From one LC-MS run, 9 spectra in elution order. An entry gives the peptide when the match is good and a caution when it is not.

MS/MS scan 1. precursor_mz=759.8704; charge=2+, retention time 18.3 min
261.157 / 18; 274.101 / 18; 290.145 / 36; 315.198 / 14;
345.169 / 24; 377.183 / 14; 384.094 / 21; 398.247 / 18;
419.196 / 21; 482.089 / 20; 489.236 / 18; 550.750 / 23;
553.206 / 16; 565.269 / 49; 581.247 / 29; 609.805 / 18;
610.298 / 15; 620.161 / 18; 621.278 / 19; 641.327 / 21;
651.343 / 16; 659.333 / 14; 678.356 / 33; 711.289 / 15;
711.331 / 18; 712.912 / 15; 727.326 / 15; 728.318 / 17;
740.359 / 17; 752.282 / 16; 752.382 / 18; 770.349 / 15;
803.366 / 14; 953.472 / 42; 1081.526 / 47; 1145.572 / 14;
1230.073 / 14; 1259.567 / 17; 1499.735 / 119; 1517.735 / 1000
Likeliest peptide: unassigned

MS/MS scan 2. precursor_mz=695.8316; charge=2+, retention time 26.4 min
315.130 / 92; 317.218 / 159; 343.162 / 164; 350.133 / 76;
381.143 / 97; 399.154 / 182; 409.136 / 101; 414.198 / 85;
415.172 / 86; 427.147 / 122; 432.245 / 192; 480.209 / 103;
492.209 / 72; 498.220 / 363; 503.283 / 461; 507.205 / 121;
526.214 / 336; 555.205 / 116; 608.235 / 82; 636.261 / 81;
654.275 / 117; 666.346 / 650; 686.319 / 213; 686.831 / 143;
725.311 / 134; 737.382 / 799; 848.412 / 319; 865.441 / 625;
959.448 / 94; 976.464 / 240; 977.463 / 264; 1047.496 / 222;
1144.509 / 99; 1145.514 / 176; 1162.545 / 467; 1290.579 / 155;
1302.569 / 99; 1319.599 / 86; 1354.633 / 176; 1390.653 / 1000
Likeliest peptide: no reliable match

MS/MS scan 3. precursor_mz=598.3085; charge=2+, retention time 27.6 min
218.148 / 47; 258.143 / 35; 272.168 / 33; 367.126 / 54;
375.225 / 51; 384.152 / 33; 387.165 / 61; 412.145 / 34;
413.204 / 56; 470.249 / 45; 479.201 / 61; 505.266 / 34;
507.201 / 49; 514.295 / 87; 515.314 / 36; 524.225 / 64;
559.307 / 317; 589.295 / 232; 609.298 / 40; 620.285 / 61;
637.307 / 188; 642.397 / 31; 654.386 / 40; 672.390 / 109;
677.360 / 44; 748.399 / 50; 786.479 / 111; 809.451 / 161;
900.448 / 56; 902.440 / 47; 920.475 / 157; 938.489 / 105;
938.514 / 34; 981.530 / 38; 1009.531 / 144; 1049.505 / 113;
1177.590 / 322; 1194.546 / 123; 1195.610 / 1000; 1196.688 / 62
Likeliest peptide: WAEHLPSVEK
Chance of being right: 99%
Next best: none in contention
Labelled peaks:
218.148 / 47 <n/a>; 258.143 / 35 <y2-H2O>; 272.168 / 33 <n/a>; 367.126 / 54 <n/a>;
375.225 / 51 <y3>; 384.152 / 33 <n/a>; 387.165 / 61 <b3>; 412.145 / 34 <n/a>;
413.204 / 56 <internal-PSVE>; 470.249 / 45 <n/a>; 479.201 / 61 <n/a>; 505.266 / 34 <y9++>;
507.201 / 49 <n/a>; 514.295 / 87 <n/a>; 515.314 / 36 <n/a>; 524.225 / 64 <b4>;
559.307 / 317 <y5>; 589.295 / 232 <p-H2O++>; 609.298 / 40 <n/a>; 620.285 / 61 <n/a>;
637.307 / 188 <b5>; 642.397 / 31 <n/a>; 654.386 / 40 <y6-H2O>; 672.390 / 109 <y6>;
677.360 / 44 <n/a>; 748.399 / 50 <n/a>; 786.479 / 111 <n/a>; 809.451 / 161 <y7>;
900.448 / 56 <n/a>; 902.440 / 47 <b8-H2O>; 920.475 / 157 <b8>; 938.489 / 105 <y8>;
938.514 / 34 <n/a>; 981.530 / 38 <n/a>; 1009.531 / 144 <y9>; 1049.505 / 113 <b9>;
1177.590 / 322 <n/a>; 1194.546 / 123 <n/a>; 1195.610 / 1000 <p>; 1196.688 / 62 <n/a>

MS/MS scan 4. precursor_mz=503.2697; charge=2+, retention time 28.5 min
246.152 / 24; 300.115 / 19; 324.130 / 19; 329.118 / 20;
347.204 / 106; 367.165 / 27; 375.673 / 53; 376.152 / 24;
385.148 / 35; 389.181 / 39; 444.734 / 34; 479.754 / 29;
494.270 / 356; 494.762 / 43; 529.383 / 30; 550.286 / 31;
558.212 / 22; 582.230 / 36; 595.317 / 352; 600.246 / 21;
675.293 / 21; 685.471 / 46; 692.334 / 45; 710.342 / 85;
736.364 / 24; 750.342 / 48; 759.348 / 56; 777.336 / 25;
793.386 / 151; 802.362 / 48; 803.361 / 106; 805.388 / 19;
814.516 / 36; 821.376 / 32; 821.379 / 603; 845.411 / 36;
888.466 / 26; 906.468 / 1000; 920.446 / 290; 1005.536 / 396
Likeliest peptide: VLT[-18.0106]DTFTAR
Chance of being right: 85%
Next best: none in contention
Labelled peaks:
246.152 / 24 <y2>; 300.115 / 19 <n/a>; 324.130 / 19 <n/a>; 329.118 / 20 <n/a>;
347.204 / 106 <y3>; 367.165 / 27 <n/a>; 375.673 / 53 <n/a>; 376.152 / 24 <n/a>;
385.148 / 35 <n/a>; 389.181 / 39 <n/a>; 444.734 / 34 <y8-H2O++>; 479.754 / 29 <n/a>;
494.270 / 356 <y4>; 494.762 / 43 <p-NH3++>; 529.383 / 30 <n/a>; 550.286 / 31 <n/a>;
558.212 / 22 <n/a>; 582.230 / 36 <n/a>; 595.317 / 352 <y5>; 600.246 / 21 <n/a>;
675.293 / 21 <n/a>; 685.471 / 46 <n/a>; 692.334 / 45 <y6-H2O>; 710.342 / 85 <y6>;
736.364 / 24 <n/a>; 750.342 / 48 <n/a>; 759.348 / 56 <n/a>; 777.336 / 25 <n/a>;
793.386 / 151 <y7>; 802.362 / 48 <n/a>; 803.361 / 106 <n/a>; 805.388 / 19 <n/a>;
814.516 / 36 <n/a>; 821.376 / 32 <n/a>; 821.379 / 603 <n/a>; 845.411 / 36 <n/a>;
888.466 / 26 <y8-H2O>; 906.468 / 1000 <y8>; 920.446 / 290 <n/a>; 1005.536 / 396 <p>

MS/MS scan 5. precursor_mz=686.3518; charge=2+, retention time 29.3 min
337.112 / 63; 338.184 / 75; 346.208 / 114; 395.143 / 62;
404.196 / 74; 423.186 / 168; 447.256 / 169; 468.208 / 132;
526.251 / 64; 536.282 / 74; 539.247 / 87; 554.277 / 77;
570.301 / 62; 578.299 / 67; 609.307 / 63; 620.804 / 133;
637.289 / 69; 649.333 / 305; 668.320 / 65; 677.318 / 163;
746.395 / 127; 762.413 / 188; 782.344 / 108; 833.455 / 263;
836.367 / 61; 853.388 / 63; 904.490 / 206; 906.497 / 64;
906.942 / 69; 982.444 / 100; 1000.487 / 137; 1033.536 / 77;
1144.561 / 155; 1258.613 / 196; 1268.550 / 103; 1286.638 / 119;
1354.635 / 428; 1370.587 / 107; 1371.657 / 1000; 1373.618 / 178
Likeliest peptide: LN[-17.0265]QEAAIAMTAGAK
Chance of being right: 40%
Next best: LNQ[-17.0265]EAAIAMTAGAK (35%)
Too few site-determining ions to place the modification firmly.
Labelled peaks for the first candidate:
337.112 / 63 <n/a>; 338.184 / 75 <n/a>; 346.208 / 114 <y4>; 395.143 / 62 <n/a>;
404.196 / 74 <n/a>; 423.186 / 168 <n/a>; 447.256 / 169 <y5>; 468.208 / 132 <b4>;
526.251 / 64 <n/a>; 536.282 / 74 <n/a>; 539.247 / 87 <b5>; 554.277 / 77 <n/a>;
570.301 / 62 <n/a>; 578.299 / 67 <y6>; 609.307 / 63 <n/a>; 620.804 / 133 <y13-H2O++>;
637.289 / 69 <n/a>; 649.333 / 305 <y7>; 668.320 / 65 <n/a>; 677.318 / 163 <n/a>;
746.395 / 127 <n/a>; 762.413 / 188 <y8>; 782.344 / 108 <n/a>; 833.455 / 263 <y9>;
836.367 / 61 <n/a>; 853.388 / 63 <n/a>; 904.490 / 206 <y10>; 906.497 / 64 <n/a>;
906.942 / 69 <n/a>; 982.444 / 100 <n/a>; 1000.487 / 137 <n/a>; 1033.536 / 77 <y11>;
1144.561 / 155 <y12-NH3>; 1258.613 / 196 <y13>; 1268.550 / 103 <n/a>; 1286.638 / 119 <n/a>;
1354.635 / 428 <n/a>; 1370.587 / 107 <n/a>; 1371.657 / 1000 <n/a>; 1373.618 / 178 <n/a>

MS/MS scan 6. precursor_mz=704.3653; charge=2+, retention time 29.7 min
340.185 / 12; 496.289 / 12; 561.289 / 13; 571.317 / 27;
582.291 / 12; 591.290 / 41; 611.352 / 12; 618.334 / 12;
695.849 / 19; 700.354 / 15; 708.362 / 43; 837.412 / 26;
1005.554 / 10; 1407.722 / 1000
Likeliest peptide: PLERPDEPVEAR
Chance of being right: 90%
Next best: none in contention
Labelled peaks:
340.185 / 12 <b3>; 496.289 / 12 <b4>; 561.289 / 13 <n/a>; 571.317 / 27 <y5>;
582.291 / 12 <n/a>; 591.290 / 41 <n/a>; 611.352 / 12 <n/a>; 618.334 / 12 <n/a>;
695.849 / 19 <p-NH3++>; 700.354 / 15 <y6>; 708.362 / 43 <b6>; 837.412 / 26 <b7>;
1005.554 / 10 <n/a>; 1407.722 / 1000 <p>

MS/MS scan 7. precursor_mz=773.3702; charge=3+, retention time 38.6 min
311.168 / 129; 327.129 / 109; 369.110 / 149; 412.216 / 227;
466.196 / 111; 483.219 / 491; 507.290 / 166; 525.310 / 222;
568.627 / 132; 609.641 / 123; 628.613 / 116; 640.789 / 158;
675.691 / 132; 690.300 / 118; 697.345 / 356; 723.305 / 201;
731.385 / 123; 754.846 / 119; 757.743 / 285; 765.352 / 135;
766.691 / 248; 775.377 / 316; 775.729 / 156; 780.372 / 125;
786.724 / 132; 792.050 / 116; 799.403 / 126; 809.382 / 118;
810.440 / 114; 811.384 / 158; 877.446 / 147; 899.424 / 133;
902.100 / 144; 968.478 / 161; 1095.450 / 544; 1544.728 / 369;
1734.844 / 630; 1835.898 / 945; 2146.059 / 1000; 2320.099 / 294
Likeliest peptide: GDPNVTILIDGKPSGMFN[+0.9840]GDNR
Chance of being right: 70%
Next best: GDPNVTILIDGKPSGMFNGDN[+0.9840]R (15%)
Too few site-determining ions to place the modification firmly.
Labelled peaks for the first candidate:
311.168 / 129 <n/a>; 327.129 / 109 <internal-DPN>; 369.110 / 149 <n/a>; 412.216 / 227 <internal-PNVT>;
466.196 / 111 <b5-NH3>; 483.219 / 491 <b5>; 507.290 / 166 <n/a>; 525.310 / 222 <n/a>;
568.627 / 132 <n/a>; 609.641 / 123 <n/a>; 628.613 / 116 <n/a>; 640.789 / 158 <y12++>;
675.691 / 132 <n/a>; 690.300 / 118 <n/a>; 697.345 / 356 <b7>; 723.305 / 201 <y6>;
731.385 / 123 <n/a>; 754.846 / 119 <y14++>; 757.743 / 285 <n/a>; 765.352 / 135 <n/a>;
766.691 / 248 <n/a>; 775.377 / 316 <n/a>; 775.729 / 156 <n/a>; 780.372 / 125 <n/a>;
786.724 / 132 <n/a>; 792.050 / 116 <n/a>; 799.403 / 126 <n/a>; 809.382 / 118 <n/a>;
810.440 / 114 <b8>; 811.384 / 158 <y15++>; 877.446 / 147 <n/a>; 899.424 / 133 <n/a>;
902.100 / 144 <n/a>; 968.478 / 161 <n/a>; 1095.450 / 544 <y10>; 1544.728 / 369 <n/a>;
1734.844 / 630 <y16>; 1835.898 / 945 <y17>; 2146.059 / 1000 <y20>; 2320.099 / 294 <n/a>

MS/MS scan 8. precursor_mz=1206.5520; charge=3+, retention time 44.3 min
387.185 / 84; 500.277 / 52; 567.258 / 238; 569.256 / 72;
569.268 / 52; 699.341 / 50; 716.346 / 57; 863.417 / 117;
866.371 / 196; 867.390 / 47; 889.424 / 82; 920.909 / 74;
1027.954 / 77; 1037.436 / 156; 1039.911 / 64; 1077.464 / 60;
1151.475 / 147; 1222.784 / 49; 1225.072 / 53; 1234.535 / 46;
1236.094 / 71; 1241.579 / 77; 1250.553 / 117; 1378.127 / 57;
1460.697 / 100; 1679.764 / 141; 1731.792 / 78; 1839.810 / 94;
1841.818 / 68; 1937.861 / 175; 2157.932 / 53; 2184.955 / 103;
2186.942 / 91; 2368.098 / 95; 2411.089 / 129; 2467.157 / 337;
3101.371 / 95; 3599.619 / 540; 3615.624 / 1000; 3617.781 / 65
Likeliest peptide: VTDAIDTFGGGTANLMNVC[+57.0215]YGPLVNGNPN[+0.9840]SPYC[+57.0215]K
Chance of being right: 85%
Next best: none in contention
Labelled peaks:
387.185 / 84 <b4>; 500.277 / 52 <b5>; 567.258 / 238 <y4>; 569.256 / 72 <n/a>;
569.268 / 52 <n/a>; 699.341 / 50 <n/a>; 716.346 / 57 <b7>; 863.417 / 117 <b8>;
866.371 / 196 <y7>; 867.390 / 47 <n/a>; 889.424 / 82 <n/a>; 920.909 / 74 <y16++>;
1027.954 / 77 <n/a>; 1037.436 / 156 <y9>; 1039.911 / 64 <n/a>; 1077.464 / 60 <n/a>;
1151.475 / 147 <y10>; 1222.784 / 49 <n/a>; 1225.072 / 53 <n/a>; 1234.535 / 46 <n/a>;
1236.094 / 71 <n/a>; 1241.579 / 77 <n/a>; 1250.553 / 117 <y11>; 1378.127 / 57 <y26++>;
1460.697 / 100 <y13>; 1679.764 / 141 <n/a>; 1731.792 / 78 <n/a>; 1839.810 / 94 <n/a>;
1841.818 / 68 <n/a>; 1937.861 / 175 <b19>; 2157.932 / 53 <b21>; 2184.955 / 103 <y19>;
2186.942 / 91 <n/a>; 2368.098 / 95 <b23>; 2411.089 / 129 <n/a>; 2467.157 / 337 <b24>;
3101.371 / 95 <y29-NH3>; 3599.619 / 540 <n/a>; 3615.624 / 1000 <n/a>; 3617.781 / 65 <n/a>

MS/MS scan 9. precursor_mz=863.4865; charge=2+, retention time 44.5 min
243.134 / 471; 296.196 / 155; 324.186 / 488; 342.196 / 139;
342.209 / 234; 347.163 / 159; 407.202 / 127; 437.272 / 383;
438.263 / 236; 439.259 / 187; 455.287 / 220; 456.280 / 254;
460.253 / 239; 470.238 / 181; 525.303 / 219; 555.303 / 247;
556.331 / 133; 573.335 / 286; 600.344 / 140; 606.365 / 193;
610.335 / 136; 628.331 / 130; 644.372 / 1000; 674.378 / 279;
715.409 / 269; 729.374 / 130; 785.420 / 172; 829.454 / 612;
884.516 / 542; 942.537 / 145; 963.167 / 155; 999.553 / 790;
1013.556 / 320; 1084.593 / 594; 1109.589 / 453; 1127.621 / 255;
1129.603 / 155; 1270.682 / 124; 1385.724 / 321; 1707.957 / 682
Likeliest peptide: QLTLSVAQ[+0.9840]PIADVITR
Chance of being right: 85%
Next best: none in contention
Labelled peaks:
243.134 / 471 <n/a>; 296.196 / 155 <n/a>; 324.186 / 488 <n/a>; 342.196 / 139 <n/a>;
342.209 / 234 <n/a>; 347.163 / 159 <n/a>; 407.202 / 127 <n/a>; 437.272 / 383 <n/a>;
438.263 / 236 <b4-H2O>; 439.259 / 187 <n/a>; 455.287 / 220 <n/a>; 456.280 / 254 <b4>;
460.253 / 239 <n/a>; 470.238 / 181 <n/a>; 525.303 / 219 <b5-H2O>; 555.303 / 247 <n/a>;
556.331 / 133 <n/a>; 573.335 / 286 <n/a>; 600.344 / 140 <n/a>; 606.365 / 193 <n/a>;
610.335 / 136 <n/a>; 628.331 / 130 <n/a>; 644.372 / 1000 <n/a>; 674.378 / 279 <y6>;
715.409 / 269 <n/a>; 729.374 / 130 <n/a>; 785.420 / 172 <n/a>; 829.454 / 612 <n/a>;
884.516 / 542 <y8>; 942.537 / 145 <n/a>; 963.167 / 155 <n/a>; 999.553 / 790 <n/a>;
1013.556 / 320 <y9>; 1084.593 / 594 <y10>; 1109.589 / 453 <n/a>; 1127.621 / 255 <n/a>;
1129.603 / 155 <n/a>; 1270.682 / 124 <y12>; 1385.724 / 321 <n/a>; 1707.957 / 682 <n/a>

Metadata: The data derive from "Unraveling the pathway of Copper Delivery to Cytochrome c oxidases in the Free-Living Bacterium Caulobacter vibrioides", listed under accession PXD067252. The sample originates from Caulobacter vibrioides NA1000. Recorded for this sample: strain: NA1000; material: whole cells. The protein sample was treated with trypsin for digestion. Measured on timsTOF Pro.